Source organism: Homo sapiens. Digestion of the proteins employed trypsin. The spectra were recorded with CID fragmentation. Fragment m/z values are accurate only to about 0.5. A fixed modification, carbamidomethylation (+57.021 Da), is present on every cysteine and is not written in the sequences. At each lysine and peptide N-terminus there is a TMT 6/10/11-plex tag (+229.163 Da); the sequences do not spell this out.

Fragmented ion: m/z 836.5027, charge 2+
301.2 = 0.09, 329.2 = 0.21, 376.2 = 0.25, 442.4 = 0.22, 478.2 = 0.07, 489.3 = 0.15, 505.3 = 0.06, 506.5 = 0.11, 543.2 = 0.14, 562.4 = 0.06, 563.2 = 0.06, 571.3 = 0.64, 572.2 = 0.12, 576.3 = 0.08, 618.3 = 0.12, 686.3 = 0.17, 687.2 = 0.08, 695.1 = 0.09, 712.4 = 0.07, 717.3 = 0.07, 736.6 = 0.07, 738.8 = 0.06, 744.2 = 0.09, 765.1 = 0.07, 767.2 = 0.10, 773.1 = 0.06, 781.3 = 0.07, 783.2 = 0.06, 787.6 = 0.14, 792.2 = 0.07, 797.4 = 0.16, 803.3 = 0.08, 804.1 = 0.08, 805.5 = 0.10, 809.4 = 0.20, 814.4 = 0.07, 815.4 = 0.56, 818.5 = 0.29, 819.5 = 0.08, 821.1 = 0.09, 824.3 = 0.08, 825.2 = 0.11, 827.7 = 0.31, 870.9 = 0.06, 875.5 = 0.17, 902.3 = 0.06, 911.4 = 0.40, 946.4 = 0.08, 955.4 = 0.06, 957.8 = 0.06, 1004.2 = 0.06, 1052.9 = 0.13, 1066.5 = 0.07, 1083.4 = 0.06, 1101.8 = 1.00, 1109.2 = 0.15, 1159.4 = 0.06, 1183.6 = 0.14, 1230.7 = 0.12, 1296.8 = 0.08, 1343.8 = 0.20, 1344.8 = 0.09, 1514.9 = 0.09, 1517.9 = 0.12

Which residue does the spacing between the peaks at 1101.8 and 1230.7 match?
A gap of 128.9 fits glutamate (E), residue mass 129.0.

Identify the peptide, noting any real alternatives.
VLEPEGTVEIK (confident)

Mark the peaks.
1101.8 [y8], 571.3 [b3], 827.7 [precursor-18^2], 818.5 [y5], 376.2 [y1], 442.4 [b2], 329.2 [b1], 1343.8 [y10], 875.5 [y6], 797.4 [b5], 489.3 [y2], 543.2 [a3], 1183.6 [b9], 572.2 [b3+i], 1230.7 [y9], 618.3 [y3], 1344.8 [y10+i], 301.2 [a1], 1296.8 [b10], 819.5 [y5+i], 717.3 [y4], 1083.4 [y8-18], 955.4 [b7]

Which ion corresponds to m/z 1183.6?
The peak at m/z 1183.6 is the ion b9, which here means the first 9 residues (VLEPEGTVE), charge 1+.